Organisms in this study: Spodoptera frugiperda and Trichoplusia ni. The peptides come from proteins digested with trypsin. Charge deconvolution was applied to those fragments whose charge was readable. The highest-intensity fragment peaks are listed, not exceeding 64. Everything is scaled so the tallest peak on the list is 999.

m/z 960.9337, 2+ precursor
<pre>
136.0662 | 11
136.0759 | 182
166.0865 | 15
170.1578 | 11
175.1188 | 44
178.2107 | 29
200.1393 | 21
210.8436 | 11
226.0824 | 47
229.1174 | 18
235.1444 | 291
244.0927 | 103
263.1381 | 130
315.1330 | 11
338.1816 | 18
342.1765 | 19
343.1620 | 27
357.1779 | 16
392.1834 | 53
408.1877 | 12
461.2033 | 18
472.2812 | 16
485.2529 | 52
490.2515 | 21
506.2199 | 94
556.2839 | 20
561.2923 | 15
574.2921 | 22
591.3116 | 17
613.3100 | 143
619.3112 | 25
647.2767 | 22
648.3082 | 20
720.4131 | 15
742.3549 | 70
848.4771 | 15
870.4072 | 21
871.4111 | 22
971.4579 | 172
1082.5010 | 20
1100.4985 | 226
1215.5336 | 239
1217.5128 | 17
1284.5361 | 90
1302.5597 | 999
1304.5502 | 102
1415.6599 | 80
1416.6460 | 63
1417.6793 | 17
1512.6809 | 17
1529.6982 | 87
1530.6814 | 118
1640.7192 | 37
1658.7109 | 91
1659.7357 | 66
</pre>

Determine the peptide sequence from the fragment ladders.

Precursor m/z 960.9337 at 2+ works out to 1919.853 Da neutral mass.

Start at 19.018 (water plus a proton) and follow the y series from the C-terminus:
y1 175.1188: +156.1010 = R
y2 338.1816: +163.0628 = Y
y3 485.2529: +147.0713 = F
y4 556.2839: +71.0310 = A
y5 613.3100: +57.0261 = G
y6 742.3549: +129.0449 = E
y7 870.4072: +128.0523 = Q
y8 971.4579: +101.0507 = T
y9 1100.4985: +129.0406 = E
y10 1215.5336: +115.0351 = D
y11 1302.5597: +87.0261 = S
y12 1415.6599: +113.1002 = L/I
y13 1529.6982: +114.0383 = N
Last y ion to whole peptide (MH+): 391.16 = a stretch that the mass alone does not identify

b fragments, read from the N-terminus, starting with one proton (1.007):
b2 263.1381: +262.1308 = maybe V + Y; order not shown
b3 392.1834: +129.0453 = E
b4 506.2199: +114.0365 = N
b5 619.3112: +113.0913 = L/I

So far the sequence reads [262.1308]ENLSDETQEGAFYR, with masses in place of the unread parts. L stands for leucine or isoleucine, which have the same mass.

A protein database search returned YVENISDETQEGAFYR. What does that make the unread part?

The gap of 262.1308 is YV, calculated 262.132.
Calculated mass 1919.854 Da; observed 1919.853 Da.

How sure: 99%
Peaks accounted for:
mz,ion
136.0759,Imm-Y
175.1188,y1
226.0824,internal EN-H2O
229.1174,internal VE
235.1444,a2
244.0927,internal EN
263.1381,b2
338.1816,y2
343.1620,internal VEN
357.1779,internal ENI
392.1834,b3
485.2529,y3
506.2199,b4
556.2839,y4
591.3116,a5
613.3100,y5
619.3112,b5
742.3549,y6
870.4072,y7
871.4111,y7 isotope
971.4579,y8
1082.5010,y9-H2O
1100.4985,y9
1215.5336,y10
1284.5361,y11-H2O
1302.5597,y11
1415.6599,y12
1512.6809,y13-NH3
1529.6982,y13
1640.7192,y14-H2O
1658.7109,y14